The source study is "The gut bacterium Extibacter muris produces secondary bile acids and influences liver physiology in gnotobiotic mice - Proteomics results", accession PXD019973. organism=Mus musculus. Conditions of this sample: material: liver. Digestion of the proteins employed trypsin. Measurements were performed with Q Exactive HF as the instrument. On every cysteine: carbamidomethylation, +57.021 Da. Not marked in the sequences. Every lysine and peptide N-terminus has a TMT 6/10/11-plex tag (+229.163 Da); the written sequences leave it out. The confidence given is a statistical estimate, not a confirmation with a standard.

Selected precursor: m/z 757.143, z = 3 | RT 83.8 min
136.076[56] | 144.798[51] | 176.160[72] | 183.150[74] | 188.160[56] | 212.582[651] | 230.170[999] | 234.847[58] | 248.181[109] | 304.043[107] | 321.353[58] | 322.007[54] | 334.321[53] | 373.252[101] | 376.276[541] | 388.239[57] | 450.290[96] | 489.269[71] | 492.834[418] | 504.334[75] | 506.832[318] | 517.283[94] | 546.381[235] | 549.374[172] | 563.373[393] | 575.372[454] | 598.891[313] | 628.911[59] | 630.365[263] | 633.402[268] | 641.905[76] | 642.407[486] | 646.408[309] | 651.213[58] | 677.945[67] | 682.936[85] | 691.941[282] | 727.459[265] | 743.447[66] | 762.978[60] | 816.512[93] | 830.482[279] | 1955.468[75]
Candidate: ASKPGLLASVAAVAAQK
Est. probability: 99%
Mods: only the fixed ones; Theoretical neutral mass: 2268.4138 Da; Share of listed intensity explained: 61%; Backbone bonds with an ion: 14 of 16; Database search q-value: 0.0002; Observed mass: 2268.407 Da; Order not shown by the fragments: A1-S2, P4-G5
Peak identities: cleaved tag = 230.170, b3^2+ = 373.252, y1 = 376.276, b2 = 388.239, b5^2+ = 450.290, y2 = 504.334, b6^2+ = 506.832, b7^2+ = 563.373, y3 = 575.372, b8^2+ = 598.891, b9-H2O^2+ = 633.402, b9^2+ = 642.407, y4 = 646.408, b10-H2O^2+ = 682.936, b10^2+ = 691.941, b11^2+ = 727.459, b12^2+ = 762.978, y6 = 816.512